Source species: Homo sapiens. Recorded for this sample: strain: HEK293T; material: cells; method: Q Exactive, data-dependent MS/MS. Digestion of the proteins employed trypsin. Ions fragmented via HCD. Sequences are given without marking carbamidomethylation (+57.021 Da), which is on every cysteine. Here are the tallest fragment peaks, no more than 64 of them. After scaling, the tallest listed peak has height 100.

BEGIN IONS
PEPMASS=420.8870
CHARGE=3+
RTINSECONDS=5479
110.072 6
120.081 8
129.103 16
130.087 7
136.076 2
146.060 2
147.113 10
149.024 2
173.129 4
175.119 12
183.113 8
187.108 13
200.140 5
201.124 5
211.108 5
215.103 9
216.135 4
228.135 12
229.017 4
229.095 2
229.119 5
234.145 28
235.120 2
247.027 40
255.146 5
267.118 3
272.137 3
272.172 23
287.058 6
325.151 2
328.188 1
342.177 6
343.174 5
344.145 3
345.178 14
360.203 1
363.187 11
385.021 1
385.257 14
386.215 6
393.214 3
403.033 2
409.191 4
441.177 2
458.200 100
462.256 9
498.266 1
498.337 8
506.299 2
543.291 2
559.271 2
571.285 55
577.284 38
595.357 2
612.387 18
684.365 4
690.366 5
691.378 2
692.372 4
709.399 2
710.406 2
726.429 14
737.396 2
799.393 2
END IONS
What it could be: {"RDADLLDVESK": "99%"}
Formula: C52H89N15O21
Calculated mass: 1259.6357 Da
Bonds covered: 9 of 10
Species: Homo sapiens
Annotation:
129.103 → y1-H2O
130.087 → y1-NH3
147.113 → y1
187.108 → int DV-CO
201.124 → int DL-CO
215.103 → int DV
216.135 → y2-H2O
229.119 → int DL
234.145 → y2
272.137 → b2
328.188 → int LDV
343.174 → b3
344.145 → int DVE
345.178 → y3-H2O
363.187 → y3
441.177 → b4-NH3
458.200 → b4
462.256 → y4
543.291 → a5
559.271 → y5-H2O
571.285 → b5
577.284 → y5
684.365 → b6
690.366 → y6
799.393 → b7